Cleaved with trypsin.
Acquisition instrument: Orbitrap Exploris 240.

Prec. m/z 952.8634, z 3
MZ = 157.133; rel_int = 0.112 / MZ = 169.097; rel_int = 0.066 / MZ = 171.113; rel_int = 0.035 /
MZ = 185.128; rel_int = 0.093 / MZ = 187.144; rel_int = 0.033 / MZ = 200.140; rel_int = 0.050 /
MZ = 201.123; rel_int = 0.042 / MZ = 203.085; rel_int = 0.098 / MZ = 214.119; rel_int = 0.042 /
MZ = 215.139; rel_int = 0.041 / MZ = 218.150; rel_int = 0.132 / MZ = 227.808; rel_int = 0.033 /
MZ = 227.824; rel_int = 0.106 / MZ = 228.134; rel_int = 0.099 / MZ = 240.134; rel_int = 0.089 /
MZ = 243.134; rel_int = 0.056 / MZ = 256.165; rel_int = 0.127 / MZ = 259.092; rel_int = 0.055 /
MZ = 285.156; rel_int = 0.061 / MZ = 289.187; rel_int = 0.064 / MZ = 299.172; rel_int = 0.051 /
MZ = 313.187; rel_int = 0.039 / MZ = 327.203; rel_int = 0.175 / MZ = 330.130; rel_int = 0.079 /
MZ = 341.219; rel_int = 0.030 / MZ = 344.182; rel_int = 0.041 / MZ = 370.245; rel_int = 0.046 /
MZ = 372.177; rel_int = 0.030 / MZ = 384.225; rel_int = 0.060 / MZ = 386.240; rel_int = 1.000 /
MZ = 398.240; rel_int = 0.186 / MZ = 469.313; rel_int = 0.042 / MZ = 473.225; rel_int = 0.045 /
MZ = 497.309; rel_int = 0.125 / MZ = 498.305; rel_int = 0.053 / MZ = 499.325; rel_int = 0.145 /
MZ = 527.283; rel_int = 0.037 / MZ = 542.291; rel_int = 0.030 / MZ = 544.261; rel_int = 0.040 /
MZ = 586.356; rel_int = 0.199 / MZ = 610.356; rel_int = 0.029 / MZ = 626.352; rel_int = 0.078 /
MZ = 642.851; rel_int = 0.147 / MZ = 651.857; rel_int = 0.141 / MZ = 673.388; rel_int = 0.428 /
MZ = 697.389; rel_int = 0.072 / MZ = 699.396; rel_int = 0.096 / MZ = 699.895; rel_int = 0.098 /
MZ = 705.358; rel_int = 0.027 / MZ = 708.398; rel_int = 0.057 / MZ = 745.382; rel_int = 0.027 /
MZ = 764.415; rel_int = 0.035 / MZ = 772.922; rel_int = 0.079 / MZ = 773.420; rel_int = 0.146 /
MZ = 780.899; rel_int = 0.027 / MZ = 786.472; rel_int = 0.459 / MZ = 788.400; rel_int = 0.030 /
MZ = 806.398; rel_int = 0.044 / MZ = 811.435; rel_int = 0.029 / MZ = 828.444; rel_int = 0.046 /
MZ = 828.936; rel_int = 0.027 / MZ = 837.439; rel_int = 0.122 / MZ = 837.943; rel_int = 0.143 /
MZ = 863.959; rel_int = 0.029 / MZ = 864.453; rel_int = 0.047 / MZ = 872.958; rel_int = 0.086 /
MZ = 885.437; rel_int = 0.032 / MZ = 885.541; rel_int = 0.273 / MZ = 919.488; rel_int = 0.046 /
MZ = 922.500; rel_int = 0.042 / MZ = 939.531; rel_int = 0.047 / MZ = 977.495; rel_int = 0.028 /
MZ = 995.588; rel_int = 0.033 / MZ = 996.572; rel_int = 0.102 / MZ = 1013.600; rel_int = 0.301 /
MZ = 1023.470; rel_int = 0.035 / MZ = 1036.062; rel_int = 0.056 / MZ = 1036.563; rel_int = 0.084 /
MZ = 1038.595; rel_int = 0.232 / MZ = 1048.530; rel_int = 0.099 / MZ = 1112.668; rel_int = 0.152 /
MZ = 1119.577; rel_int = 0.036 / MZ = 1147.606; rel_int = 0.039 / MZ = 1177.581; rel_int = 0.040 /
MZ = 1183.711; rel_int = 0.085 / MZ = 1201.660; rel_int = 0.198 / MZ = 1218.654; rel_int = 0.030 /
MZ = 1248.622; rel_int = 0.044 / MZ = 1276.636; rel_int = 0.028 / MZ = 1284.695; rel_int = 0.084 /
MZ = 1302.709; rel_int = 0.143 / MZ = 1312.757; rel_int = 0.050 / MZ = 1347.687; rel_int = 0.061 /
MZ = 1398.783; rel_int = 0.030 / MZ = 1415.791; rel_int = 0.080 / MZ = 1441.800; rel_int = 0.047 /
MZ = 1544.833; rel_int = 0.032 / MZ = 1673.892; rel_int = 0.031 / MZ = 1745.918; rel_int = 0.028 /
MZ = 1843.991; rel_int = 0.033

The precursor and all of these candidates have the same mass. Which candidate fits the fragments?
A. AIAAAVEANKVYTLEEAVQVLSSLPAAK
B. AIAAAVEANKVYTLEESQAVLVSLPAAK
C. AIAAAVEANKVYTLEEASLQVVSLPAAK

Choice A, AIAAAVEANKVYTLEEAVQVLSSLPAAK.

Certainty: confident, 99%
Peak annotations:
ion	m/z
y4	386.240
y8	786.472
y7	673.388
y10	1013.600
y9	885.541
b11	1038.595
y6	586.356
b12	1201.660
b5	398.240
b4	327.203
y11	1112.668
b13-H2O^2	642.851
b15^2+i	773.420
y5	499.325
b16^2+i	837.943
b13	1302.709
b13^2	651.857
y2	218.150
b3	256.165
b6	497.309
b16^2	837.439
a2	157.133
y10-NH3	996.572
VQ internal	228.134
b14-H2O^2+i	699.895
b14-H2O^2	699.396
b2	185.128
PAA internal	240.134
b17^2	872.958
y12	1183.711
b25^2	1284.695
b20^2+i	1036.563
b14	1415.791
EEA internal	330.130
b15^2	772.922
b7	626.352
b8	697.389
PA internal	169.097
y3	289.187
b14^2	708.398
b20^2	1036.062
LE internal	243.134
EE internal	259.092
AVQ internal	299.172
y2-H2O	200.140
y13	1312.757
b17-NH3^2	864.453
b10	939.531
y14	1441.800
a5	370.245
b16-H2O^2	828.444
TLEE internal	473.225
b18^2	922.500
AAA internal	214.119
y2-NH3	201.123
a6	469.313
TL internal	215.139
TLE internal	344.182
AAAV internal	313.187
AV internal	171.113
b18	1843.991
TL-CO internal	187.144
y10-H2O	995.588
b15	1544.833
LEE internal	372.177
QVL internal	341.219
b9	811.435
b17-H2O^2	863.959
b16-NH3^2	828.936